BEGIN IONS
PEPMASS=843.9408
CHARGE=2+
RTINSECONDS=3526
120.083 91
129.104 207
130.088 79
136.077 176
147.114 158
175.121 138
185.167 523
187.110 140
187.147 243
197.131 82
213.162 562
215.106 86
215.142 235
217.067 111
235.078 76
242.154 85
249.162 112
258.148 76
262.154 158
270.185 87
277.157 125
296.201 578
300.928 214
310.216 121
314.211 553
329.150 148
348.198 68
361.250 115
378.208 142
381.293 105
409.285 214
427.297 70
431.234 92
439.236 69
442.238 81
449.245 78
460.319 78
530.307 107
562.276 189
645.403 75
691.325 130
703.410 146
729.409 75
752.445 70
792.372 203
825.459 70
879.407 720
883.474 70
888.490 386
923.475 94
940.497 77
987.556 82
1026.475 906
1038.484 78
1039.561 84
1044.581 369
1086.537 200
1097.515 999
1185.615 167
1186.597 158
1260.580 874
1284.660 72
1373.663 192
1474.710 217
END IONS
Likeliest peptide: VLTLYAFSTENWSR
Confidence in the match: 99%
Close rivals: none close
PTMs: none | Chemical formula: C78H115N19O23 | Calculated monoisotopic mass: 1685.8413 Da | Error: +15.2 ppm
Fragment ions: {"175.121": "y(1)", "262.154": "y(2)", "562.276": "y(4)", "691.325": "y(5)", "792.372": "y(6)", "879.407": "y(7)", "1026.475": "y(8)", "1097.515": "y(9)", "1260.580": "y(10)", "1373.663": "y(11)", "1474.710": "y(12)", "213.162": "b(2)", "314.211": "b(3)", "427.297": "b(4)", "296.201": "b(3)-H2O", "409.285": "b(4)-H2O", "185.167": "a(2)", "187.147": "int LT-CO", "197.131": "int LT-H2O", "215.142": "int LT", "249.162": "int LY-CO", "277.157": "int LY", "348.198": "int LYA", "378.208": "int TLY", "449.245": "int TLYA", "120.083": "immonium F", "136.077": "immonium Y"}

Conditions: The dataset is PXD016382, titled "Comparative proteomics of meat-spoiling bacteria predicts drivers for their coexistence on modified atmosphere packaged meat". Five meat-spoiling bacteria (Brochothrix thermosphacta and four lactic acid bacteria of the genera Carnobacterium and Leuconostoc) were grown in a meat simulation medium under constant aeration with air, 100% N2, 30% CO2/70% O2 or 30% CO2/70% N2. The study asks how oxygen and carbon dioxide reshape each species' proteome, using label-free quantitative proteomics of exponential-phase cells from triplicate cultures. Conditions of this sample: material: bacterial cells; medium: meat simulation medium; time: exponential growth phase. Digested with trypsin. Fragment spectra were generated by HCD and measured on Q Exactive HF-X.